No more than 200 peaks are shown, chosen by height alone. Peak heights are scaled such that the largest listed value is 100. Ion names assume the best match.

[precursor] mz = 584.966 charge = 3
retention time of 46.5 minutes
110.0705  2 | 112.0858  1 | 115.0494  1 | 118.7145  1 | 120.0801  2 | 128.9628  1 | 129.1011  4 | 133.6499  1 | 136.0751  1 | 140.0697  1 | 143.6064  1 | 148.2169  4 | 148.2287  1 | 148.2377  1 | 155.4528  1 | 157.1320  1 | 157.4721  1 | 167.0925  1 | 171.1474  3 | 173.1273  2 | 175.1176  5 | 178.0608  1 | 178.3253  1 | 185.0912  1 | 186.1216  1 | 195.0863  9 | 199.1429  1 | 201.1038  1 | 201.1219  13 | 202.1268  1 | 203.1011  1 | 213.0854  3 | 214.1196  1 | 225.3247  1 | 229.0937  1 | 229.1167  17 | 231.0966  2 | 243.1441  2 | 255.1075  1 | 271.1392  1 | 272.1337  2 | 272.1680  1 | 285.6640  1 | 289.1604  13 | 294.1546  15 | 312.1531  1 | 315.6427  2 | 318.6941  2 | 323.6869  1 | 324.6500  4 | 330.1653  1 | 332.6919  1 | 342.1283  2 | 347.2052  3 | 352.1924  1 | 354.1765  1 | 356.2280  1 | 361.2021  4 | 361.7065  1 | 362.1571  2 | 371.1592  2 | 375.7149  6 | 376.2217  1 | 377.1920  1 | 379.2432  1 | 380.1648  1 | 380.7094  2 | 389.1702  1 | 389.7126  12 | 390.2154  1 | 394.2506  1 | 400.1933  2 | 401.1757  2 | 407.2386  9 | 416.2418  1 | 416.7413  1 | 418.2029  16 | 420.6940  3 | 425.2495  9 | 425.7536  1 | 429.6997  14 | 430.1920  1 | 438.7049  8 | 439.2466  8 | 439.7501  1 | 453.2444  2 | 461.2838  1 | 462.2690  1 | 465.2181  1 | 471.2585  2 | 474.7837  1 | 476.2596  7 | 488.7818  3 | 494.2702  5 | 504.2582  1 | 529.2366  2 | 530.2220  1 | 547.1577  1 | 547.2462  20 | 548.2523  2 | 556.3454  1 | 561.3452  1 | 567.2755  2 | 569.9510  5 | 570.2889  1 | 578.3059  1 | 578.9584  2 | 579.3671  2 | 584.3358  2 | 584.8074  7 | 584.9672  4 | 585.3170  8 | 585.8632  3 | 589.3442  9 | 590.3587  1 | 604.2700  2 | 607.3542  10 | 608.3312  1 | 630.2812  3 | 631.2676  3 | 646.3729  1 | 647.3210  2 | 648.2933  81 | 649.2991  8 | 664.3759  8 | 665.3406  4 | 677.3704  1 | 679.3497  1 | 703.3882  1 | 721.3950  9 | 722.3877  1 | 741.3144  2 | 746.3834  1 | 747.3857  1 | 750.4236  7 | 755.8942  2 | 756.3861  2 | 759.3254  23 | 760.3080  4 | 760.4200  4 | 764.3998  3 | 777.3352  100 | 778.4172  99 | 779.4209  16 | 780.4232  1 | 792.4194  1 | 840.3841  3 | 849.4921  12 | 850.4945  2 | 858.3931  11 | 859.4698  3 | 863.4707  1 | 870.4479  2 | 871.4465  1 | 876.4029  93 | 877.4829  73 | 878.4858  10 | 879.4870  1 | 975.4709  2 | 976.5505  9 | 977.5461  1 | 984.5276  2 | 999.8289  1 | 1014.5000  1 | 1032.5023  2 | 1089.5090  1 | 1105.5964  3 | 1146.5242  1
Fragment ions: imm(H) (110.07), imm(R-NH3) (112.09), internal GG (115.05), a2 (167.09), internal VV-CO (171.15), internal IS-CO (173.13), y1 (175.12), b2 (195.09), internal VV (199.14), internal IS (201.12), internal IS 13C (202.13), internal ET-CO (203.10), internal ET-H2O (213.09), internal GGV (214.12), internal VE (229.12), internal ET (231.10), internal GGGV (271.14), y2-NH3 (272.13), y2 (289.16), b3 (294.15), internal VET-H2O (312.15), y5-H2O++ (315.64), b7-H2O++ (323.69), y5++ (324.65), internal VET (330.17), b7++ (332.69), b8-H2O++ (352.19), b8++ (361.20), b8++ 13C (361.71), a4 (379.24), y6-H2O++ (380.16), b9-H2O++ (380.71), y6++ (389.17), b9++ (389.71), b9++ 13C (390.22), y3-H2O (400.19), y3-NH3 (401.18), b4 (407.24), y3 (418.20), y7-H2O++ (429.70), y7-NH3++ (430.19), y7++ (438.70), b10++ (439.25), b10++ 13C (439.75), b5-H2O (476.26), b11++ (488.78), b5 (494.27), y4-H2O (529.24), y4-NH3 (530.22), y4 (547.25), y4 13C (548.25), prec-H2O+++ (578.96), prec+++ (584.97), b6-H2O (589.34), b6 (607.35), y5-H2O (630.28), y5-NH3 (631.27), y5 (648.29), y5 13C (649.30), b7 (664.38), b8-H2O (703.39), b8 (721.40), a9 (750.42), y6-H2O (759.33), y6-NH3 (760.31), y6 (777.34), b9 (778.42), b9 13C (779.42), b9 13C2 (780.42), a10 (849.49), a10 13C (850.49), y7-H2O (858.39), b10-H2O (859.47), y7 (876.40), b10 (877.48), b10 13C (878.49), b10 13C2 (879.49), y8 (975.47), b11 (976.55), b11 13C (977.55), y10 (1089.51), b12 (1105.60), y11 (1146.52)
Match: GHVISLGGGVVETEENR
How sure: 0.99
Close rivals: none found
Intensity explained: 84% | Bonds covered: 15 of 16 | Observed mass: 1751.876 Da | Stretches of unproven order: G1-H2

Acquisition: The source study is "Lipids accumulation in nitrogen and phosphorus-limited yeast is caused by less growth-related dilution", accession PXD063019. The study covers Yarrowia lipolytica and Rhodotorula toruloides. Experimental condition: strain: IFO0880; material: cells; method: label-free data-dependent acquisition, Orbitrap Fusion Lumos. The peptides result from digestion with trypsin. Note that fragmentation was by HCD.